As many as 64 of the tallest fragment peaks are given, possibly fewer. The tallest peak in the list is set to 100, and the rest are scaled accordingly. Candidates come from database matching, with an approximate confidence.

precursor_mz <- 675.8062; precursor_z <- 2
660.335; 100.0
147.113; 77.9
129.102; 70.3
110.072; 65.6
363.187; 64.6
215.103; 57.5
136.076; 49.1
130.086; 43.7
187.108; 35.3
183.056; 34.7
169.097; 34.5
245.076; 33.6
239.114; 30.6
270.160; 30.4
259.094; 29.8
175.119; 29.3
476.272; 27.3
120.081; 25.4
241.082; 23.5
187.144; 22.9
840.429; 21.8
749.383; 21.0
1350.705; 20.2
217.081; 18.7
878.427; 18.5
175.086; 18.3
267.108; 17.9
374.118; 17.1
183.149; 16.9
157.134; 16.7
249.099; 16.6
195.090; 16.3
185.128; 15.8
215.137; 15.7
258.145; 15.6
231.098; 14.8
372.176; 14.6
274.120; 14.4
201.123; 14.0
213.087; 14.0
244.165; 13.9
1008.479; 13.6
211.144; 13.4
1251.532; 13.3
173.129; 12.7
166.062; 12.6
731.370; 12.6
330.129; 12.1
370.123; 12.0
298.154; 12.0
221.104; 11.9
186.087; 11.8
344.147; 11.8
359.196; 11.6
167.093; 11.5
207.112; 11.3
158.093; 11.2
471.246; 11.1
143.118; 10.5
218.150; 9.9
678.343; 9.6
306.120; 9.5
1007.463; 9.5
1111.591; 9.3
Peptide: VDEEEAW(+15.99)ISEK
Confidence: 0.90
PTMs: oxidation on W7
Theoretical neutral mass: 1349.5987 Da
Error: -0.6 ppm
Backbone bonds with an ion: 9 of 10
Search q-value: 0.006
Stretches of unproven order: S9-E10
Fragment assignments:
- 129.102: y1-H2O
- 130.086: y1-NH3
- 147.113: y1
- 187.108: a2
- 215.103: b2
- 258.145: y2-H2O
- 330.129: int EEA
- 344.147: b3
- 363.187: y3
- 374.118: int DEE
- 476.272: y4
- 660.335: y5-H2O
- 678.343: y5
- 731.370: y6-H2O
- 749.383: y6
- 878.427: y7
- 1007.463: y8
- 1251.532: y10

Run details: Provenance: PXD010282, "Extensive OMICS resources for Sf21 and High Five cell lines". The study's record names Spodoptera frugiperda and Trichoplusia ni. Recorded for this sample: strain: Sf21; material: cells; extract: tryptic peptides, high pH reversed-phase prefractionated; method: MaxQuant Andromeda peak list, HCD FTMS. Digest: trypsin. Fragments with a clear isotope pattern were recalculated as singly charged ions.